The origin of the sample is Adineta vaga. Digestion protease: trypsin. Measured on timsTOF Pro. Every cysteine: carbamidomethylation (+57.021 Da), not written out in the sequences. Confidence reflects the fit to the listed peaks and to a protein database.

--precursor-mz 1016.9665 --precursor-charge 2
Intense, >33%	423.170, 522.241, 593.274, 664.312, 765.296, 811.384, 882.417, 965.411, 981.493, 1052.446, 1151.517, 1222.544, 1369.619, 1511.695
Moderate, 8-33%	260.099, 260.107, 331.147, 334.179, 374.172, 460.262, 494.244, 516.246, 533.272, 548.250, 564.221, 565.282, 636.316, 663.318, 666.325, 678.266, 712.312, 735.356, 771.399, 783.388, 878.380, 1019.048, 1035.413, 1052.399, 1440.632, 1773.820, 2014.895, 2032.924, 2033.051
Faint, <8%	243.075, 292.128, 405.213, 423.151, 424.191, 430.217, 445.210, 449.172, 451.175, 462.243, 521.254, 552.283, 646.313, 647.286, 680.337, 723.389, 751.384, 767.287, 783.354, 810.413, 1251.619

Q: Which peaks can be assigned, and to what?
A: y4 = 564.221, y5 +N = 678.266, y6 +S = 765.296, y7 +I = 878.380, y8 +S = 965.411, y9 +S = 1052.446, y10 +V = 1151.517, y11 +A = 1222.544, y12 +F = 1369.619, y14 +AA = 1511.695, y16 +YV = 1773.820, b2 +MQ = 260.107, b3 +Y = 423.170, b4 +V = 522.241, b5 +A = 593.274, b6 +A = 664.312, b7 +F = 811.384, b8 +A = 882.417, b9 +V = 981.493, y9-NH3 = 1035.413, y13-NH3++ = 712.312, b6-H2O = 646.313, b6-NH3 = 647.286, b12-NH3 = 1251.619, a4 = 494.244, a5 = 565.282, a6 = 636.316, a7 = 783.388, precursor = 2032.924, int QY = 292.128, int YVA = 334.179, int YVAA = 405.213

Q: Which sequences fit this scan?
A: MQYVAAFAVSSISNNCDR (confident, 99%)

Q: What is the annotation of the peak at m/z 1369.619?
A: At m/z 1369.619 the ion is y12, which denotes the last 12 residues (FAVSSISNNCDR), charge 1+.

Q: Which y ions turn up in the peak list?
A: y4, y5, y6, y7, y8, y9, y10, y11, y12, y14 and y16.

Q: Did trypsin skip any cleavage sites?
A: There are none.

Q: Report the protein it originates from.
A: Oxysterol-binding protein (EDS130_LOCUS15421, A0A814HL80, Adineta ricciae), residues 83 to 100; the same sequence is also encoded elsewhere (other genes: 7).